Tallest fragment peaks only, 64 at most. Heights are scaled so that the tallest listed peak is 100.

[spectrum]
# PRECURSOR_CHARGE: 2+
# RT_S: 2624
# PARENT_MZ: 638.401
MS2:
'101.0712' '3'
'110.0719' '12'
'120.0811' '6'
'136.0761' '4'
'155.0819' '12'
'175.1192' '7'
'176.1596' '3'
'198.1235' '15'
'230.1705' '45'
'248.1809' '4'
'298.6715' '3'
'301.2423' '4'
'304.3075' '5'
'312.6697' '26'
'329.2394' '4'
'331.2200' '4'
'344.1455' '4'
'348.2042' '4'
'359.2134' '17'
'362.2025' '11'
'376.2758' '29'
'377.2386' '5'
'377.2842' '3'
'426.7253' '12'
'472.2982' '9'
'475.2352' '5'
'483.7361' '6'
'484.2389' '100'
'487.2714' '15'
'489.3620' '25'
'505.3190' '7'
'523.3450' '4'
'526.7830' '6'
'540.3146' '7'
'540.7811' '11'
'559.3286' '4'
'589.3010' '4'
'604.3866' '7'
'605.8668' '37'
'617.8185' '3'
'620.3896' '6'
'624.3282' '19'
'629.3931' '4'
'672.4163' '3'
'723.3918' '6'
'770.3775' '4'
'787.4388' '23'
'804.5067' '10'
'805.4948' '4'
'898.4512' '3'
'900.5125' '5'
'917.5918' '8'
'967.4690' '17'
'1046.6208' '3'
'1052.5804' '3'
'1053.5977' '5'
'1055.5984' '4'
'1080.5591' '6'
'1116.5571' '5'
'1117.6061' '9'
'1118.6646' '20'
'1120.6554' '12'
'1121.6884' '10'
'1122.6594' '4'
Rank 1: (tmt)-EISLDLK(tmt)
Estimated confidence: likely
Competing matches: (tmt)-ELSLDLK(tmt) [unlikely]
Observed mass: 1274.787 Da
Fragment matches for the leading candidate: y1 376.2758, y2 489.3620, y3 604.3866, y5 804.5067, y6 917.5918, b1 359.2134, b2 472.2982, b3 559.3286, b4 672.4163, b5 787.4388, b6 900.5125, a1 331.2200, p-H2O++ 629.3931, intact tag 230.1705

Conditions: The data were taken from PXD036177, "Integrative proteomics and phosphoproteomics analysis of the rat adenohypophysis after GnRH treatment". This sample is of Rattus norvegicus origin. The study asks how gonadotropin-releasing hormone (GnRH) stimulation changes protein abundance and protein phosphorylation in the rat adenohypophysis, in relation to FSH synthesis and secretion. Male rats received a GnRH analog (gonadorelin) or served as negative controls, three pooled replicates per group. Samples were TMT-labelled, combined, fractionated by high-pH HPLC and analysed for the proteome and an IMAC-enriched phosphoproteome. Recorded for this sample: material: adenohypophysis; multiplexed conditions: negative control and GnRH (gonadorelin) treated. Proteins were proteolysed with trypsin. Setup: Q Exactive HF, HCD.